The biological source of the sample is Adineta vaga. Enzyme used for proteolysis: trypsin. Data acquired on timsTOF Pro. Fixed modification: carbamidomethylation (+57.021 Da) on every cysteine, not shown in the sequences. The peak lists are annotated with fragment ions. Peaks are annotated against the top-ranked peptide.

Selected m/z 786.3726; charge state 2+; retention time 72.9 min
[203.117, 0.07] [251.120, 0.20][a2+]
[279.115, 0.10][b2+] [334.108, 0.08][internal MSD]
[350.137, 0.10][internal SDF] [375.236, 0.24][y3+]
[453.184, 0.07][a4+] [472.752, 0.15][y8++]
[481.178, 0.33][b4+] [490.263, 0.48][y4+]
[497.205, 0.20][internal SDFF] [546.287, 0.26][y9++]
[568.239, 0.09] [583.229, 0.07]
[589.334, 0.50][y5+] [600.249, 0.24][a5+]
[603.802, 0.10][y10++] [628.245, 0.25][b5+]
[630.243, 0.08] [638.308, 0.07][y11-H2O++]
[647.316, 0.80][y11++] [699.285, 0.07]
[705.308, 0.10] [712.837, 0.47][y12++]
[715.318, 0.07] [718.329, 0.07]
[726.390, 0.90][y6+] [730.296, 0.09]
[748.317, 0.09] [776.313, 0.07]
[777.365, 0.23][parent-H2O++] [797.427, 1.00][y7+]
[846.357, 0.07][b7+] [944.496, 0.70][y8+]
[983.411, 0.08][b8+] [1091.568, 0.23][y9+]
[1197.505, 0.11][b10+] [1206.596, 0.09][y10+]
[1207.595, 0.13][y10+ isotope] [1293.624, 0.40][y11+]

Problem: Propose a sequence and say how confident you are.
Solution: FMSDFFAHVDSLR
Est. probability: 0.99